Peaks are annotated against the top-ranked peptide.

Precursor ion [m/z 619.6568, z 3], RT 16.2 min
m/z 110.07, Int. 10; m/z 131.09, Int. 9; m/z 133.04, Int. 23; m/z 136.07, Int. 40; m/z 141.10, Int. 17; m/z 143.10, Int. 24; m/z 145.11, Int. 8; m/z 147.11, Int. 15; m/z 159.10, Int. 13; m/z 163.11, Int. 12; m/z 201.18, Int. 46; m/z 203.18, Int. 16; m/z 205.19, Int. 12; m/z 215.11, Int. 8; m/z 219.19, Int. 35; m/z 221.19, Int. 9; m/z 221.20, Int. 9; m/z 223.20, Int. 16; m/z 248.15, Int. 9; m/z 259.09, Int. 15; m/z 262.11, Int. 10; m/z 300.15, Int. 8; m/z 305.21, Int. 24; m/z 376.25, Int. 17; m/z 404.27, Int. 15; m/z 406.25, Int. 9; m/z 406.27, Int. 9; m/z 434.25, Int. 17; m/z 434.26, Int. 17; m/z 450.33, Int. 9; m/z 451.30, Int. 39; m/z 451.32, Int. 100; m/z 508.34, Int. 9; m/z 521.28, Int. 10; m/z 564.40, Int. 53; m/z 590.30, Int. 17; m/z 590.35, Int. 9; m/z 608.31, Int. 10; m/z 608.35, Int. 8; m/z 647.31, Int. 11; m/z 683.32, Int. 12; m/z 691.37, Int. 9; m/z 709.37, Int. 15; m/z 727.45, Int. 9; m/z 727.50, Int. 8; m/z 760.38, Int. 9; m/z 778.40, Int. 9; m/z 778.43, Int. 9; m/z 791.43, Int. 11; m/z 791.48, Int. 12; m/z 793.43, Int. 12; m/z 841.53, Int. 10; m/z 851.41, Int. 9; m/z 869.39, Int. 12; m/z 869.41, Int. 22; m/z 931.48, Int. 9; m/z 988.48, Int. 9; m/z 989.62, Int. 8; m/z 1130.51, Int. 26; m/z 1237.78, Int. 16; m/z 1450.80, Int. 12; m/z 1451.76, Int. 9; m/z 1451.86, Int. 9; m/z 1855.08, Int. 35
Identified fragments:
y1	451.32
y2	564.40
y3	727.45
y4	841.53
b1	434.26
b2	521.28
b4	709.37
b5	869.39
b7	1130.51
b3-H2O	590.30
immonium Y	136.07
whole tag	305.21
Top hit: (itraq8)-ESSTC(cam)FNYIK(itraq8) (firm)
Mods: an iTRAQ 8-plex tag on the N-terminus, carbamidomethylation on C5 and an iTRAQ 8-plex tag on K10 | Elemental formula: C68[13C]14H129N19[15N]2O25S | Theoretical neutral mass: 1855.9600 Da | Precursor mass error: -6.1 ppm | Share of listed intensity explained: 32% | Backbone bonds with an ion: 8 of 9 | Precursor neutral mass: 1855.949 Da | Order taken from the database: S3-T4

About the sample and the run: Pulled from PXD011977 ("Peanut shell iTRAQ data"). Species: Arachis hypogaea. Sample conditions: run type: fraction series; material: shell; extract: high-pH reversed-phase peptide fraction; itraq channels: mixed treatment conditions. Enzymatic digestion was performed using trypsin. Instrument of acquisition: TripleTOF 5600.